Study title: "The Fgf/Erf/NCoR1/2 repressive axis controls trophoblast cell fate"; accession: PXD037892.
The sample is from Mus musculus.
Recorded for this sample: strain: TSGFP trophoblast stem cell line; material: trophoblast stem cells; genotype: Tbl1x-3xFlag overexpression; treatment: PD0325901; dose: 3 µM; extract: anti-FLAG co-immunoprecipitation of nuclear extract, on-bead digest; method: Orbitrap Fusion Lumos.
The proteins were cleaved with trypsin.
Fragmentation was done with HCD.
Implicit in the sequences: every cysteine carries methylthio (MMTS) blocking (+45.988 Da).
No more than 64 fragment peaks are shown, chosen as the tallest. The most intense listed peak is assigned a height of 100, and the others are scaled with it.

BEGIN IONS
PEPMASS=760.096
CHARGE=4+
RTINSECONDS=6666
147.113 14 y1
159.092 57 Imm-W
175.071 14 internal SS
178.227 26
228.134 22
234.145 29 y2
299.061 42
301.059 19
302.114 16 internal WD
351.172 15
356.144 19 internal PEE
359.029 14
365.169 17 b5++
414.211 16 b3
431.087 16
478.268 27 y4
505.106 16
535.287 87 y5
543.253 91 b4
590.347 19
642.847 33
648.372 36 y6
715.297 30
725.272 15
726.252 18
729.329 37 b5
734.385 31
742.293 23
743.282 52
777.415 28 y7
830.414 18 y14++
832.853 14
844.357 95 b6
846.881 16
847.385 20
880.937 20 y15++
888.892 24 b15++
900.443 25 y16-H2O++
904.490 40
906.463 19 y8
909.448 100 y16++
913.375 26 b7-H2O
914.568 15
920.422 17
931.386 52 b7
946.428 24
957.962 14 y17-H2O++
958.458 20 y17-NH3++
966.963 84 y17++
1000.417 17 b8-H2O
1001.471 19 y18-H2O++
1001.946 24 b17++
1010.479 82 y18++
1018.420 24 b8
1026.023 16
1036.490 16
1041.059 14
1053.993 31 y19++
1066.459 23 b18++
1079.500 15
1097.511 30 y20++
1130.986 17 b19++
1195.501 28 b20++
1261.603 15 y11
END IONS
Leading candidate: REQEWDSSSDGTERLPEEEEIGPFSK
Chance of being right: 99%
Monoisotopic mass: 3036.3585 Da
Explained intensity: 68%
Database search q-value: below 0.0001
Organism: Mus musculus
Neutral mass: 3036.355 Da
Order not shown by the fragments: R1-Q3, E13-L15, P16-E17, P23-F24